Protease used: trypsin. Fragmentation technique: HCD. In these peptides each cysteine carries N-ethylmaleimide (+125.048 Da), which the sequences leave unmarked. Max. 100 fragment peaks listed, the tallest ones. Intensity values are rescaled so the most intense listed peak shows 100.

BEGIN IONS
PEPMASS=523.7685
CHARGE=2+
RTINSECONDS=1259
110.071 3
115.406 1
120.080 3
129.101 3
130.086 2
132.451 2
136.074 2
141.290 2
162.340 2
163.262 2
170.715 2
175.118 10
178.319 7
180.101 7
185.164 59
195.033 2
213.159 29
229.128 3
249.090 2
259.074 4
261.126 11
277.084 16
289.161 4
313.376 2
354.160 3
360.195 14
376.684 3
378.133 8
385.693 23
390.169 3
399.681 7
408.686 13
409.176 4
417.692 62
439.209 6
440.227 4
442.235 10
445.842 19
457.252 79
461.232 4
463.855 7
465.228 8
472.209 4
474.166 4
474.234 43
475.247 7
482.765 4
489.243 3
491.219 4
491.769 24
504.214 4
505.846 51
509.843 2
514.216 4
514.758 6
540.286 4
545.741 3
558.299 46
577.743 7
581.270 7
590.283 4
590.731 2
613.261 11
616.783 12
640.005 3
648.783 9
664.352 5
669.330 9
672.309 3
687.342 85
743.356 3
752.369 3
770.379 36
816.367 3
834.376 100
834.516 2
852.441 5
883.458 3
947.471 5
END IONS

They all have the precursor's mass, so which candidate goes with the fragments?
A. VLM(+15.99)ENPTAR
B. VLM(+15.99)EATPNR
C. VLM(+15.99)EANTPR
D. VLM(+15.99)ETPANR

D, VLM(+15.99)ETPANR. Matched b and y ions stand at 10 for A, 11 for B, 10 for C and 14 for D.

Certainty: 99%
Labelled peaks: 175.12 -> y(1), 289.16 -> y(2), 457.25 -> y(4), 229.13 -> y(4)^2, 558.30 -> y(5), 834.38 -> y(7), 417.69 -> y(7)^2, 947.47 -> y(8), 474.23 -> y(8)^2, 213.16 -> b(2), 360.20 -> b(3), 489.24 -> b(4), 590.28 -> b(5), 687.34 -> b(6), 440.23 -> y(4)-NH3, 540.29 -> y(5)-H2O, 770.38 -> y(7)-CH4SO, 816.37 -> y(7)-H2O, 385.69 -> y(7)-CH4SO^2, 408.69 -> y(7)-H2O^2, 409.18 -> y(7)-NH3^2, 883.46 -> y(8)-CH4SO, 442.24 -> y(8)-CH4SO^2, 465.23 -> y(8)-H2O^2, 669.33 -> b(6)-H2O, 185.16 -> a(2), 491.77 -> precursor-CH4SO^2, 514.76 -> precursor-H2O^2, 249.09 -> M(+15.99)E-CO internal, 259.07 -> M(+15.99)E-H2O internal, 261.13 -> LM(+15.99) internal, 277.08 -> M(+15.99)E internal, 378.13 -> M(+15.99)ET internal, 390.17 -> LM(+15.99)E internal, 491.22 -> LM(+15.99)ET internal